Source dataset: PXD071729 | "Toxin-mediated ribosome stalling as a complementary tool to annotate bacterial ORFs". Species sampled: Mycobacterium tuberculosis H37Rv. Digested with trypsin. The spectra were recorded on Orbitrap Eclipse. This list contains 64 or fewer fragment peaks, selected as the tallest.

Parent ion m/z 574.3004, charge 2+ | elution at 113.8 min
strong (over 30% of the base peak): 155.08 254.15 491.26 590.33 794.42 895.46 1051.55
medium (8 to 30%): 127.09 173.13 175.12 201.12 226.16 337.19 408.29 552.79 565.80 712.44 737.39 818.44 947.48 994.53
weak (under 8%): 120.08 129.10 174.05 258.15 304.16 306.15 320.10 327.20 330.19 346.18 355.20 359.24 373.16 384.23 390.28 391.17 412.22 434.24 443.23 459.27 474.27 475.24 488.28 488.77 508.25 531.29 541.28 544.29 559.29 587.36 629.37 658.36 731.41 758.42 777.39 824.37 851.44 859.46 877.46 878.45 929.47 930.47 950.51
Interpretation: TVESGSLDALR
How sure: 90%
Mods: none
Theoretical neutral mass: 1146.5881 Da
Error: -1.6 ppm
Intensity explained: 15%
Backbone bonds with an ion: 7 of 10
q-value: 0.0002
Protein: Multidrug efflux system ATP-binding protein Rv1218c (Rv1218c, O86311)
Residues: 213-223
Taxon: Mycobacterium tuberculosis
Neutral mass: 1146.586 Da
Fragment matches: 173.13 -> a2; 947.48 -> y9; 175.12 -> y1; 201.12 -> b2; 818.44 -> y8; 731.41 -> y7; 587.36 -> y5; 359.24 -> y3; 930.47 -> y9-H2O 13C; 929.47 -> y9-H2O; 474.27 -> y4